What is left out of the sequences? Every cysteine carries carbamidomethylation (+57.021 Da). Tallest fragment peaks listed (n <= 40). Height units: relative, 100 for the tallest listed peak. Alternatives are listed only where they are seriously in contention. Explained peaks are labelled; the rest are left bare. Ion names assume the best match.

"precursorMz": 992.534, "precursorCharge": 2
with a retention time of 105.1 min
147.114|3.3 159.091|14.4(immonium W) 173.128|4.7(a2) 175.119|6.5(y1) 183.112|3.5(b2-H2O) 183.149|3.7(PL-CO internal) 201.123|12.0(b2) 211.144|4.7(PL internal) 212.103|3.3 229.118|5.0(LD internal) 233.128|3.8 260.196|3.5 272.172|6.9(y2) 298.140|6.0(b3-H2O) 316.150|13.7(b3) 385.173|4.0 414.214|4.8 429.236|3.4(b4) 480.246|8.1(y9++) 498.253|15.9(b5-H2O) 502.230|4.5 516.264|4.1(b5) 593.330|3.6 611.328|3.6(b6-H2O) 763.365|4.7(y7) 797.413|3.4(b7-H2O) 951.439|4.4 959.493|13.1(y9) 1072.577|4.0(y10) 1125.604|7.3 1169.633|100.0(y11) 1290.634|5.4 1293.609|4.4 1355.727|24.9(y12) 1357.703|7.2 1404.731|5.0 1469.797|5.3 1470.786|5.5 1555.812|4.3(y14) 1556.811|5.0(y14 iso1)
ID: SLDLSLWPLPVSAMTTPR
Conf.: 0.99
PTMs: none
Intensity explained: 79%
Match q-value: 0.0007
From protein: Uncharacterized protein (HEXB, A0AC11EW02)
Protein positions: 34-51
Neutral mass: 1983.053 Da
Termini: one end was not made by the enzyme

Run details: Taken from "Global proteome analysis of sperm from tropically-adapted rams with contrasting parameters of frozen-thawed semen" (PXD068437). Organism(s): Ovis aries. Sample details: strain: hair sheep. Proteolysis was carried out with trypsin. Instrument for these spectra: Q Exactive Plus.